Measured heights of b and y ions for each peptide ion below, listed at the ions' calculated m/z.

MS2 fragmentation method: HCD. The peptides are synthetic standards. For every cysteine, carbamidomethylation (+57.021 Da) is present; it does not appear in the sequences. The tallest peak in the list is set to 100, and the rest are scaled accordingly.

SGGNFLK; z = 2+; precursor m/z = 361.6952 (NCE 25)
<peaks>
m=145.061;h=34 <b2>
m=147.113;h=22 <y1>
m=202.082;h=3 <b3>
m=260.197;h=15 <y2>
m=261.158;h=1 <y4²⁺>
m=316.125;h=4 <b4>
m=318.179;h=3 <y6²⁺>
m=407.265;h=10 <y3>
m=463.194;h=5 <b5>
m=521.308;h=15 <y4>
m=578.330;h=69 <y5>
m=635.351;h=100 <y6>
</peaks>

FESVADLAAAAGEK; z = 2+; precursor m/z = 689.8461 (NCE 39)
<peaks>
m=147.113;h=16 <y1>
m=276.155;h=7 <y2>
m=277.118;h=100 <b2>
m=333.177;h=40 <y3>
m=364.150;h=35 <b3>
m=404.214;h=48 <y4>
m=475.251;h=37 <y5>
m=546.288;h=30 <y6>
m=617.325;h=24 <y7>
m=730.409;h=14 <y8>
m=845.436;h=15 <y9>
m=916.473;h=24 <y10>
m=1015.542;h=4 <y11>
m=1102.574;h=11 <y12>
m=1231.616;h=1 <y13>
</peaks>

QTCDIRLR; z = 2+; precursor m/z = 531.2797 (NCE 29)
<peaks>
m=175.119;h=50 <y1>
m=230.114;h=11 <b2>
m=279.198;h=100 <y4²⁺>
m=288.203;h=18 <y2>
m=336.711;h=2 <y5²⁺>
m=416.727;h=13 <y6²⁺>
m=444.224;h=4 <b7²⁺>
m=444.304;h=2 <y3>
m=467.250;h=16 <y7²⁺>
m=505.171;h=14 <b4>
m=557.388;h=55 <y4>
m=672.415;h=10 <y5>
m=774.356;h=9 <b6>
m=887.440;h=17 <b7>
m=933.493;h=3 <y7>
</peaks>

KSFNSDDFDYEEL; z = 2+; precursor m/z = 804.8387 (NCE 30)
<peaks>
m=132.102;h=35 <y1>
m=216.134;h=3 <b2>
m=261.145;h=18 <y2>
m=363.203;h=4 <b3>
m=390.187;h=5 <y3>
m=477.246;h=6 <b4>
m=528.717;h=10 <b9²⁺>
m=553.250;h=3 <y4>
m=564.278;h=4 <b5>
m=610.249;h=4 <b10²⁺>
m=674.770;h=4 <b11²⁺>
m=679.305;h=12 <b6>
m=794.332;h=22 <b7>
m=941.400;h=18 <b8>
m=1056.427;h=100 <b9>
m=1219.490;h=33 <b10>
m=1348.533;h=23 <b11>
m=1477.575;h=1 <b12>
</peaks>